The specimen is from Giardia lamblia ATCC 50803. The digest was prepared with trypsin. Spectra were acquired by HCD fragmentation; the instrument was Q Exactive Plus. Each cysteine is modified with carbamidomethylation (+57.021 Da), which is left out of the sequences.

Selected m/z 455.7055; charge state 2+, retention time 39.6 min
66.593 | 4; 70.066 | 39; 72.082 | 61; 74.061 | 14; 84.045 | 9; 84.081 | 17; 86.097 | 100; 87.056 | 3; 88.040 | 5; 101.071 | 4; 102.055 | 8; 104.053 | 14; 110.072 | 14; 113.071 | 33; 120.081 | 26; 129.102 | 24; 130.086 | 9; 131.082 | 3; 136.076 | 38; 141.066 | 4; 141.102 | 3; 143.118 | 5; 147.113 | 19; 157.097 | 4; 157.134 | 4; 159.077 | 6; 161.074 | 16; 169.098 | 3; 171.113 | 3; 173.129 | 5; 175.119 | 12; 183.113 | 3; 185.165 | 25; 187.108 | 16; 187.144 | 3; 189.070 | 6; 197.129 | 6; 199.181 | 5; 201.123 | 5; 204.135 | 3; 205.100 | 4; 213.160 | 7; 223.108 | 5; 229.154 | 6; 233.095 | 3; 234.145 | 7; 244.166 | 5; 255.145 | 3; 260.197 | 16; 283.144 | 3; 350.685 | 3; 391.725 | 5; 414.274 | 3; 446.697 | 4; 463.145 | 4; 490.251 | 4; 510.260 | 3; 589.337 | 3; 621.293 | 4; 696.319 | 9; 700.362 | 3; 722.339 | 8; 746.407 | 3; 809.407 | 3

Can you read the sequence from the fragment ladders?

Precursor neutral mass is 909.396 Da (m/z 455.7055, charge state 2+).

Take water plus a proton (19.018) as the start and read the y series from the C-terminus:
y1 147.113: +128.095 = K
y2 260.197: +113.084 = L/I
y4 490.251: +230.054 = a gap consistent with D + D
y5 621.293: +131.042 = M
y6 722.339: +101.046 = T
From the final y ion to the whole peptide (MH+): 188.06 = possibly G + M, or S + T

From these steps alone: <gap 188.06>TM<gap 230.054>LK. Mass does not tell L from I, so L stands for either.

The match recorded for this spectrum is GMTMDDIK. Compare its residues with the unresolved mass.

- GM: calculated 188.062, observed 188.06
- DD: calculated 230.054, observed 230.054
Peptide mass: 909.394 Da (calculated).

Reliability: 0.99
Peak identities: 86.097 is L/I immonium, 129.102 is y1-H2O, 147.113 is y1, 84.081 is K-NH3 immonium, 161.074 is a2, 260.197 is y2, 74.061 is T immonium, 104.053 is M immonium, 130.086 is y1-NH3, 722.339 is y6, 189.070 is b2, 88.040 is D immonium, 490.251 is y4, 446.697 is p-H2O 2+, 621.293 is y5